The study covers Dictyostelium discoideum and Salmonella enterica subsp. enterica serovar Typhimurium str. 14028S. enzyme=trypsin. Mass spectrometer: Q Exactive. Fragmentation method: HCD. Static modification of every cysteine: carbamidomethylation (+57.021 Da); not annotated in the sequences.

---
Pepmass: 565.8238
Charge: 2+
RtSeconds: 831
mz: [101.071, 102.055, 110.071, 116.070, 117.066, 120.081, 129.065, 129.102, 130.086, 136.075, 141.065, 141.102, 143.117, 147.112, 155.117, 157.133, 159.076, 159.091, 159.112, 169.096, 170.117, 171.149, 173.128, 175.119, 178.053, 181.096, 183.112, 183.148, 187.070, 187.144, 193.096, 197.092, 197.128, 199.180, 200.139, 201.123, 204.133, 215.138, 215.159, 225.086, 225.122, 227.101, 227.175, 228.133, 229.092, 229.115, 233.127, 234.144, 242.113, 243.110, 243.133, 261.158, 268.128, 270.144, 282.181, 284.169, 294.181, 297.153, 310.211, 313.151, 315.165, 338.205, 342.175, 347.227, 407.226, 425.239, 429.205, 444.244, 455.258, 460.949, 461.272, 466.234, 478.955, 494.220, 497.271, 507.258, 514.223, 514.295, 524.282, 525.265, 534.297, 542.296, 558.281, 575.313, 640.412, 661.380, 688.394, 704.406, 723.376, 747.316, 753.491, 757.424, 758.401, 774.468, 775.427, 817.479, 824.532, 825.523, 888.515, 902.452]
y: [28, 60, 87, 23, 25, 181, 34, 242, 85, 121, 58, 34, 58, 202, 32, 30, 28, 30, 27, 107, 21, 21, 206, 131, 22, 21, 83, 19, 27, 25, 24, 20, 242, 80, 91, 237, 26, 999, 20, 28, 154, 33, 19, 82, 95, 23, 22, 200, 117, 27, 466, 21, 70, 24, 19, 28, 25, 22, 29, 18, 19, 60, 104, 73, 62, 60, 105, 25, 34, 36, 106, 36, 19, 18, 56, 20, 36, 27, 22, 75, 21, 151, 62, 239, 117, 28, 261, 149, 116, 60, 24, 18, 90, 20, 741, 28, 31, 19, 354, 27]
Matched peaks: 102.055 a1, 129.102 y1-H2O, 130.086 y1-NH3, 147.112 y1, 173.128 internal-LS-CO, 183.112 internal-LS-H2O, 199.180 internal-LL-CO, 200.139 internal-LN-CO, 201.123 internal-LS, 215.138 a2, 225.122 b2-H2O, 227.175 internal-LL, 228.133 internal-LN, 229.092 internal-NN, 234.144 y2, 243.133 b2, 297.153 internal-SLN-H2O, 315.165 internal-SLN, 338.205 b3-H2O, 342.175 internal-LNN, 347.227 y3, 425.239 b4-H2O, 429.205 internal-SLNN, 444.244 y4-NH3, 455.258 internal-LNNI, 461.272 y4, 558.281 y5-NH3, 575.313 y5, 688.394 y6, 757.424 y7-H2O, 758.401 y7-NH3, 775.427 y7, 888.515 y8
Match: ELLSLNNISK 99%
Mods: none | Monoisotopic mass: 1129.6343 Da | Mass error: -1.1 ppm | Intensity explained: 64% | Cleavages seen: 8 of 9 | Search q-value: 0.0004 | Protein: Argonaut-like protein (agnB, Q54G64) | Species: Dictyostelium discoideum